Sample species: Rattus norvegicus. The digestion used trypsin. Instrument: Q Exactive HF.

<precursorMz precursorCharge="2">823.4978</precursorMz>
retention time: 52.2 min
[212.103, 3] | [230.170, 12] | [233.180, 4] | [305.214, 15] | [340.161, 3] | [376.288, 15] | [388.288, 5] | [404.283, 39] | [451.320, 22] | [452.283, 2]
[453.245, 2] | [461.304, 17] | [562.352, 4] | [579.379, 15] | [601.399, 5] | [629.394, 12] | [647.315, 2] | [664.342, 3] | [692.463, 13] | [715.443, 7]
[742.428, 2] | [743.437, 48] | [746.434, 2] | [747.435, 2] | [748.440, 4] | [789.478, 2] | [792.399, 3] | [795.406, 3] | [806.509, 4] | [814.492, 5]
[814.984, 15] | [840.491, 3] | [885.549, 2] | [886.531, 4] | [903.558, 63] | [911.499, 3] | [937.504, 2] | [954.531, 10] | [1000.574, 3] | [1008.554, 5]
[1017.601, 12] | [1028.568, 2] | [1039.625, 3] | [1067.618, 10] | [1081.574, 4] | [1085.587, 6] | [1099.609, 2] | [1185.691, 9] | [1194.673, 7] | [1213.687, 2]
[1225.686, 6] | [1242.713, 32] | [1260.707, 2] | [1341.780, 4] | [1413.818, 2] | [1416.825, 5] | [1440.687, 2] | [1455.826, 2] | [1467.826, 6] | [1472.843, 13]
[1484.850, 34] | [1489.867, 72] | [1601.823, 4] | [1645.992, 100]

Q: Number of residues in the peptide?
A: A total of 10 residues.

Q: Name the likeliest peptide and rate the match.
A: [TMTpro]-VGPANPNLQK[TMTpro]
P(correct): 0.99

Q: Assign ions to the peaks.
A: internal NP = 212.103, tag ion = 305.214, internal GPAN = 340.161, a1 = 376.288, b1 = 404.283, y1 = 451.320, y5^2 = 452.283, internal PNLQ = 453.245, b2 = 461.304, y2-17 = 562.352, y2 = 579.379, a4 = 601.399, b4 = 629.394, y3 = 692.463, a5 = 715.443, b5 = 743.437, y4-17 = 789.478, y4 = 806.509, precursor-18^2 = 814.492, precursor-17^2 = 814.984, b6 = 840.491, y5-17 = 886.531, y5 = 903.558, b7-17 = 937.504, b7 = 954.531, y6-17 = 1000.574, y6 = 1017.601, a8 = 1039.625, b8 = 1067.618, y8 = 1185.691, y9-17 = 1225.686, y9 = 1242.713, precursor = 1645.992

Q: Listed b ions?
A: b1, b2, b4, b5, b6, b7 and b8.

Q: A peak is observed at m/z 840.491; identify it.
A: m/z 840.491 represents b6, namely the first 6 residues (VGPANP), charge 1+.